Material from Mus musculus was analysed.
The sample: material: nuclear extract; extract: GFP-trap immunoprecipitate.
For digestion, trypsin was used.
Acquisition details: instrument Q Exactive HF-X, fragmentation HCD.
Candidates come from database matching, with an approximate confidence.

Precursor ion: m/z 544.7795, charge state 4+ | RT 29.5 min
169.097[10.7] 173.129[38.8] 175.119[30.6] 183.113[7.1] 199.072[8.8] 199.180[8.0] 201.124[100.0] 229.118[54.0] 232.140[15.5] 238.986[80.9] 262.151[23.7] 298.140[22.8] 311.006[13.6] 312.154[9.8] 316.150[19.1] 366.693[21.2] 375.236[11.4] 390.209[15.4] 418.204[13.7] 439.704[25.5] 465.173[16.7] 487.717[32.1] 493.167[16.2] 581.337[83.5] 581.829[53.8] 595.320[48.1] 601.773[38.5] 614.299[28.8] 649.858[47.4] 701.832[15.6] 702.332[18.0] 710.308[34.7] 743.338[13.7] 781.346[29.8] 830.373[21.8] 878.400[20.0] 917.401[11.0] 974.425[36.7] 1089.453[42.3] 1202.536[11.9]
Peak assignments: 175.119: y1, 232.140: y2, 298.140: internal-PAE, 418.204: y4, 439.704: y8++, 649.858: b11++, 710.308: y6, 781.346: y7, 878.400: y8
Possible sequences:
  RQRQPPLLGDHPAEYGEGR | 90%
Modifications: none | Formula: C93H146N32O29 | Theoretical neutral mass: 2175.0933 Da | Precursor error: -2.0 ppm | Explained intensity: 21% | Bonds covered: 6 of 18 | Observed mass: 2175.089 Da